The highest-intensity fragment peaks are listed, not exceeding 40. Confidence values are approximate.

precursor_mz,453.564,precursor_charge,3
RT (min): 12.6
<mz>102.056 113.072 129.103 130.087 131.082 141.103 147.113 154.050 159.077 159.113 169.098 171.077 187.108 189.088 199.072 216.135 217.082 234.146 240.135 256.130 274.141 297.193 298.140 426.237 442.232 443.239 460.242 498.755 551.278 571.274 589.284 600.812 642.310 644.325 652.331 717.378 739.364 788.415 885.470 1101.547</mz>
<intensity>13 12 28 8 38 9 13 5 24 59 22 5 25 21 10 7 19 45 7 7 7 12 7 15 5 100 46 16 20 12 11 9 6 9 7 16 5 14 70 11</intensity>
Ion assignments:
147.113,y1 +K
234.146,y2 +S
717.378,y6
788.415,y7 +A
1101.547,y10 +PSE
551.278,y10²⁺
442.232,b4
571.274,b5 +E
642.310,b6 +A
129.103,y1-H2O
130.087,y1-NH3
216.135,y2-H2O
240.135,b2-H2O
169.098,b3-H2O²⁺
102.056,a1
Match: EKPSEAEEKPSK [98%]
Mods: none
Theoretical neutral mass: 1357.6725 Da
Matched intensity: 29%
Backbone bonds with an ion: 6 of 11
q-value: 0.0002
Taxon: Gibberella zeae
Observed mass: 1357.670 Da
Order not shown by the fragments: E1-K2, P3-S4, E7-P10

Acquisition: The sample was prepared from Fusarium graminearum. The protein sample was treated with trypsin for digestion. The experiment used Q Exactive as its mass spectrometer.